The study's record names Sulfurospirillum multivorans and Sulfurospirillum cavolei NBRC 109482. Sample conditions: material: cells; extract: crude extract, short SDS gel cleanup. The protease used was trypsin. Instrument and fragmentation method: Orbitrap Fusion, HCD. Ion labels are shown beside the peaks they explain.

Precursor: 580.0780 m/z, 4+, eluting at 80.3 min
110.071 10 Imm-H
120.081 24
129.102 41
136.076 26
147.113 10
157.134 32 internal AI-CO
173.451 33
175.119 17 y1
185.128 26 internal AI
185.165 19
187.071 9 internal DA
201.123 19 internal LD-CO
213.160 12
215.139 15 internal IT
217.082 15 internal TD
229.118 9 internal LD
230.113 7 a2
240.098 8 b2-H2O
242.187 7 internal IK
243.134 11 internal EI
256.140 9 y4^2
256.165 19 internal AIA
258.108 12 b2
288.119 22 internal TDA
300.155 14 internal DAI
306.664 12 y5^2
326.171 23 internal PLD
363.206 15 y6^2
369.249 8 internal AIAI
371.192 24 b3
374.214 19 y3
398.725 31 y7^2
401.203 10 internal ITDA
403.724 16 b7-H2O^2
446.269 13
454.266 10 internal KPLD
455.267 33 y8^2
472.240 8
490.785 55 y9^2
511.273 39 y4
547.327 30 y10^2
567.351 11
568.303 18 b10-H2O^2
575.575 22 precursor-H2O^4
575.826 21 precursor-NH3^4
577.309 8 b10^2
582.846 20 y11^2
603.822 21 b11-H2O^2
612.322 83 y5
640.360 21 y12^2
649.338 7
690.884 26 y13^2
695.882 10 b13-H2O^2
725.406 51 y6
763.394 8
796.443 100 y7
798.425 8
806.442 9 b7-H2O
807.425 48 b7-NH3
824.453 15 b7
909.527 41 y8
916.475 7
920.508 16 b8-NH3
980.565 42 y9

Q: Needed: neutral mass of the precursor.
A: Result 2316.283 Da; calc: (m/z − 1.00728) × 4.

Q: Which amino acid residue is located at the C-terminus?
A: Arginine (R).

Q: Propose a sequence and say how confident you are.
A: QEIKPLDITDAIAIAITHAQR
Assignment confidence: 99%

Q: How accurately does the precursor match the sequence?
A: Theoretical m/z 580.0773; mass error +1.2 ppm.

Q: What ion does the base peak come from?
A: The m/z 796.443 peak is y7, meaning the last 7 residues (AITHAQR), charge 1+.

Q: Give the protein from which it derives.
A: Crossover junction endodeoxyribonuclease RuvC (ruvC, A0A2D3W513, Sulfurospirillum cavolei), residues 133 to 153; number of other genes with the same peptide: 1.

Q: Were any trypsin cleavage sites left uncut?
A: Zero missed sites.